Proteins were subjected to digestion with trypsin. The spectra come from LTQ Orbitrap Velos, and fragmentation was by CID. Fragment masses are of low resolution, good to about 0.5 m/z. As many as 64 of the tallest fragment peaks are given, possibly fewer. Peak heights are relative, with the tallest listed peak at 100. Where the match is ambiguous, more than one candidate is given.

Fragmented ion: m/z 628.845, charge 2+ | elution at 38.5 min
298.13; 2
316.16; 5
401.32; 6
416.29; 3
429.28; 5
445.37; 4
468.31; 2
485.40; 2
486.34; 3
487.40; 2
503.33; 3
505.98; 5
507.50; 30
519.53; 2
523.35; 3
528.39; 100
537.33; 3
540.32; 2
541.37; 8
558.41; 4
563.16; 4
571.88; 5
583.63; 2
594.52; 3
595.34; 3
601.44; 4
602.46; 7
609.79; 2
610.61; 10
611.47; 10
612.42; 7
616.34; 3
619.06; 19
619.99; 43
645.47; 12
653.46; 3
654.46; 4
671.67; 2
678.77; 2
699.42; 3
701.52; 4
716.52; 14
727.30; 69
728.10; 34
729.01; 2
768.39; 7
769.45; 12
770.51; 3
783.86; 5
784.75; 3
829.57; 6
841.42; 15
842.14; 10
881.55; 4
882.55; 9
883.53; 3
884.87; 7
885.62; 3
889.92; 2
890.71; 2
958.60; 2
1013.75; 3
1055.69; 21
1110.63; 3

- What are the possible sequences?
  1. NSPELASINAIK, probability 99%

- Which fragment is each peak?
  445.37  y4
558.41  y5
645.47  y6
716.52  y7
829.57  y8
958.60  y9
1055.69  y10
528.39  y10++
571.88  y11++
1110.63  b11
523.35  b5-H2O
595.34  b6-NH3
619.99  precursor-H2O++